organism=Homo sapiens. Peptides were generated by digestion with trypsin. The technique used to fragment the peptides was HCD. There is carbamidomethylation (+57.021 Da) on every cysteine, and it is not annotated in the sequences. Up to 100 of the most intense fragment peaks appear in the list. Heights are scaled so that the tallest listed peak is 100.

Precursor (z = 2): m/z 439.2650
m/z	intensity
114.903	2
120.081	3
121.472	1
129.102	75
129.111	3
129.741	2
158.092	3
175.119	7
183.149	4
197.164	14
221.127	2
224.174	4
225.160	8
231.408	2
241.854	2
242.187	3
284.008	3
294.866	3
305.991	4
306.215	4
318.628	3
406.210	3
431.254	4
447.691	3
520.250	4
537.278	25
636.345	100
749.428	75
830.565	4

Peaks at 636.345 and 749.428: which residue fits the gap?
The distance between the peaks is 113.083, which fits the residue mass of leucine or isoleucine (L/I), 113.084.

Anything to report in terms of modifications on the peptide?
No modifications to list.

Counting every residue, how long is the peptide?
Peptide length = 7 residues.

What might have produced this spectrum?
* KLVNTFR, 0.99

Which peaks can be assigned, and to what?
120.081	Imm-F
158.092	y1-NH3
175.119	y1
224.174	b2-H2O
225.160	b2-NH3
242.187	b2
406.210	y3-NH3
520.250	y4-NH3
537.278	y4
636.345	y5
749.428	y6